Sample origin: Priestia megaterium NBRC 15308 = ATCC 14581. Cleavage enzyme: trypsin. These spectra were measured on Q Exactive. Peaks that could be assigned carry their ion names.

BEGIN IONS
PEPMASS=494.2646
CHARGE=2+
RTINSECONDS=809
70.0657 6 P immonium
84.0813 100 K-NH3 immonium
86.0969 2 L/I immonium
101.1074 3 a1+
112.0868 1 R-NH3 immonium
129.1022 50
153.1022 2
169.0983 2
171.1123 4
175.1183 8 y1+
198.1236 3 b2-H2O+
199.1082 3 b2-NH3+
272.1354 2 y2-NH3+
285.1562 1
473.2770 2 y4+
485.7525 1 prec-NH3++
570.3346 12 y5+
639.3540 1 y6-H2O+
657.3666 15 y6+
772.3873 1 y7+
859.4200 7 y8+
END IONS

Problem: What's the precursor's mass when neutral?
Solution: Mass (neutral) 986.515 Da, computed as (m/z − 1.00728) × 2.

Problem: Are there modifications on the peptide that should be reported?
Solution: None.

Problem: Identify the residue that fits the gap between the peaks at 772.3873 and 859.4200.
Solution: For a gap of 87.0327, the match is serine (S), with residue mass 87.0320.

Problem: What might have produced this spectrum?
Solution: KSDSPALNR
Estimated probability: 99%
Alternative assignments: none in contention

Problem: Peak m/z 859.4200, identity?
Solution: That peak, m/z 859.4200, is y8+: the last 8 residues (SDSPALNR), charge 1+.

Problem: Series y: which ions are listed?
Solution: y1, y4, y5, y6, y7 and y8.

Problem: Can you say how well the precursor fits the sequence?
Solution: Calc. m/z 494.2645, error +0.1 ppm.